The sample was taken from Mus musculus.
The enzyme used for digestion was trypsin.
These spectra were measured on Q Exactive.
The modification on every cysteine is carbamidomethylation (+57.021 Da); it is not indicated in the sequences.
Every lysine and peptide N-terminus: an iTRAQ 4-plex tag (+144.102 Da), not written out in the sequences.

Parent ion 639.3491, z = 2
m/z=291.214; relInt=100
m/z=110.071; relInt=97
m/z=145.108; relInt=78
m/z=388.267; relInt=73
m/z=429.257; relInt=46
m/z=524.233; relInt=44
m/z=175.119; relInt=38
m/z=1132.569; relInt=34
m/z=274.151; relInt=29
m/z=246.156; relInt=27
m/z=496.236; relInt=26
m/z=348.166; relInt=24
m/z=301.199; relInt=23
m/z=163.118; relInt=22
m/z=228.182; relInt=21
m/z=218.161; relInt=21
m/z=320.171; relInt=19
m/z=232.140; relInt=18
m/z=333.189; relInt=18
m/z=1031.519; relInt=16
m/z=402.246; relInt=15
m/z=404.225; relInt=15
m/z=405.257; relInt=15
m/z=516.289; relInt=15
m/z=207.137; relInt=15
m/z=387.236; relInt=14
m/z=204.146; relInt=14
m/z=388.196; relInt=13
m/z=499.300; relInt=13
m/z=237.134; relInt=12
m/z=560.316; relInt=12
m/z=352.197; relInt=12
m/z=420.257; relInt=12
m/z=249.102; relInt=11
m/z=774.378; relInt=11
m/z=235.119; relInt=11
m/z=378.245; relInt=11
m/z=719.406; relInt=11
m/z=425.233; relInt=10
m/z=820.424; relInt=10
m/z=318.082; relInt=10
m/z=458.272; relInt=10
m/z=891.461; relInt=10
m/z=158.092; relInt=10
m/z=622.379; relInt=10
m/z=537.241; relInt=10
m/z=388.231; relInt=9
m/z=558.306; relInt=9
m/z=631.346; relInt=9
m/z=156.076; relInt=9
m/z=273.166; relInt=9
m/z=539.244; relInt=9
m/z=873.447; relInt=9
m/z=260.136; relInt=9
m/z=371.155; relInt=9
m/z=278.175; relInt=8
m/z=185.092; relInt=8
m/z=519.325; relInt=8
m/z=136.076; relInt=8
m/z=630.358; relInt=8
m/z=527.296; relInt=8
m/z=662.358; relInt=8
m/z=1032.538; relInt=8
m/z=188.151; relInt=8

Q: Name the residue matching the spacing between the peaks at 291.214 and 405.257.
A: The separation is 114.043, consistent with asparagine (N) at residue mass 114.043.

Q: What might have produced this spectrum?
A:
- ELASAEQNK, 0.99

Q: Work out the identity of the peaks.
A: 291.21 = y1 +K | 405.26 = y2 +N | 662.36 = y4 +EQ | 820.42 = y6 +SA | 891.46 = y7 +A | 274.15 = b1 +E | 387.24 = b2 +L | 458.27 = b3 +A | 873.45 = b7 | 388.23 = y2-NH3 | 516.29 = y3-NH3 | 527.30 = b4-H2O | 246.16 = a1 | 145.11 = cleaved tag

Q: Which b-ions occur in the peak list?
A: b1, b2, b3 and b7.